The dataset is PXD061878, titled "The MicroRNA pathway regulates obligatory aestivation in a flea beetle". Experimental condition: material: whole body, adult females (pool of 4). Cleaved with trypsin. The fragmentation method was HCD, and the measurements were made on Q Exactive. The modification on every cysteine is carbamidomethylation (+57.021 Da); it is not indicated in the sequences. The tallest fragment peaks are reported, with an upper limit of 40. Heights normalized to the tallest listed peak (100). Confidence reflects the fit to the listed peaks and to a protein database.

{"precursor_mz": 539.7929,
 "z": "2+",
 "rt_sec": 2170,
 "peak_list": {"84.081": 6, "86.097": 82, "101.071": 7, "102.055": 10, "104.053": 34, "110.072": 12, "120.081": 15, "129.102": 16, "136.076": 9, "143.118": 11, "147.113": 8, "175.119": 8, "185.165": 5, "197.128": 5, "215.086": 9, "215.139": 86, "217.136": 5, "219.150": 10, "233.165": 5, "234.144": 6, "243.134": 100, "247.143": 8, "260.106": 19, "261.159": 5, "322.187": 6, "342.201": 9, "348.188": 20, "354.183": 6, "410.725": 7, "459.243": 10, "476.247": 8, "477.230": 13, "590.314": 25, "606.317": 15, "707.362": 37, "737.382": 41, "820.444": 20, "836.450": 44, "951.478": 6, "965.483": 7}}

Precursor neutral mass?
1077.571 Da, i.e. (m/z − 1.00728) × 2.

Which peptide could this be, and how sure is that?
{"LEVFLENSK": "high, 99%"}

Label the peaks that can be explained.
m/z 243.134: b2
m/z 215.139: a2
m/z 86.097: L/I immonium
m/z 836.450: y7
m/z 737.382: y6
m/z 590.314: y5
m/z 348.188: y3
m/z 129.102: y1-18
m/z 120.081: F immonium
m/z 477.230: y4
m/z 219.150: int VF-28
m/z 102.055: E immonium
m/z 342.201: b3
m/z 247.143: int VF
m/z 147.113: y1
m/z 84.081: K-17 immonium
m/z 234.144: y2
m/z 233.165: int FL-28
m/z 261.159: int FL